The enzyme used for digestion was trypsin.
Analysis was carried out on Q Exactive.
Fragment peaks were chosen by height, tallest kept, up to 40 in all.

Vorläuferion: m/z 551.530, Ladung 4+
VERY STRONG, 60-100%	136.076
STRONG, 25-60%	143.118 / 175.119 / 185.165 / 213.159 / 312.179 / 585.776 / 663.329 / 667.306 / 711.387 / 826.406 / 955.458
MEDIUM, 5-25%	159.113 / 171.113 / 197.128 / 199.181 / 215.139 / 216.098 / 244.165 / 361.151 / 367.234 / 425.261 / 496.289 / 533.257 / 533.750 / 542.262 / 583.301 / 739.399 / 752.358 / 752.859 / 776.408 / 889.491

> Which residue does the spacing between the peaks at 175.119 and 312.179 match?
The difference is 137.060, which corresponds to histidine (H), residue mass 137.059.

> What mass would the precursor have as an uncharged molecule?
From (m/z − 1.00728) × 4 we get 2202.091 Da.

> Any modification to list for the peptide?
None to report.

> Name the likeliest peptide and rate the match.
1. ELGITSVGIYSQEDSQALHR, almost certain

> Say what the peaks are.
- Imm-Y, 136.08
- internal-LG-CO, 143.12
- internal-LG, 171.11
- y1, 175.12
- a2, 215.14
- internal-SQ, 216.10
- y2, 312.18
- y3, 425.26
- y9-H2O 2+, 533.26
- y9-NH3 2+, 533.75
- y9 2+, 542.26
- b6-H2O, 583.30
- y10 2+, 585.78
- y11 2+, 667.31
- y6, 711.39
- b8-H2O, 739.40
- y13 2+, 752.36
- y13 2+ M+1, 752.86
- y7, 826.41
- y8, 955.46